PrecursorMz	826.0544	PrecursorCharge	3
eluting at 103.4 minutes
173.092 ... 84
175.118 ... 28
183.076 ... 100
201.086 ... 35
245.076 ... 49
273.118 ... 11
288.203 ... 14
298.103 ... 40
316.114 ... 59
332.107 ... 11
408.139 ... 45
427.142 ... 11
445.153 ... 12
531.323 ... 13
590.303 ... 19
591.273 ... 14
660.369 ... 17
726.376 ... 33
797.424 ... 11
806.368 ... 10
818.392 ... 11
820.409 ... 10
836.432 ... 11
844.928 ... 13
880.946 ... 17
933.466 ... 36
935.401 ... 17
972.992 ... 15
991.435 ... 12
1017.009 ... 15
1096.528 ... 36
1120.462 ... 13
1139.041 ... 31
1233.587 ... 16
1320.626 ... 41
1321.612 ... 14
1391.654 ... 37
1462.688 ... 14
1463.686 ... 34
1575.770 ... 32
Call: [+42.0106]-SADESGQALLAASHYASDEVREK
ID confidence: highly likely
Chemical formula: C103H162N30O41
Monoisotopic mass: 2475.1514 Da
Precursor mass error: -4.0 ppm
Explained intensity: 67%
From protein: Spectrin alpha chain, non-erythrocytic 1 (Sptan1, P16546)
Residues the ladder does not order: S1-A2, G6-A8, A16-D18, V20-K23
Fragment assignments: 531.323 y4; 660.369 y5; 933.466 y8; 1096.528 y9; 1233.587 y10; 1320.626 y11; 1391.654 y12; 1462.688 y13; 1575.770 y14; 844.928 y15++; 972.992 y18++; 201.086 b2; 316.114 b3; 445.153 b4; 836.432 y15-NH3++; 183.076 b2-H2O; 298.103 b3-H2O; 427.142 b4-H2O; 173.092 a2; 245.076 int DE; 273.118 int SGQ; 332.107 int DES

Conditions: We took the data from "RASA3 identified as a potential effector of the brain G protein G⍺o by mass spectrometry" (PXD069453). Organism(s): Mus musculus. Sample details: material: whole brain lysate immunoprecipitate; treatment: control IgG IP; extract: gel plug in-gel tryptic digest. Proteolytic enzyme: trypsin. These spectra were measured on Q Exactive Plus.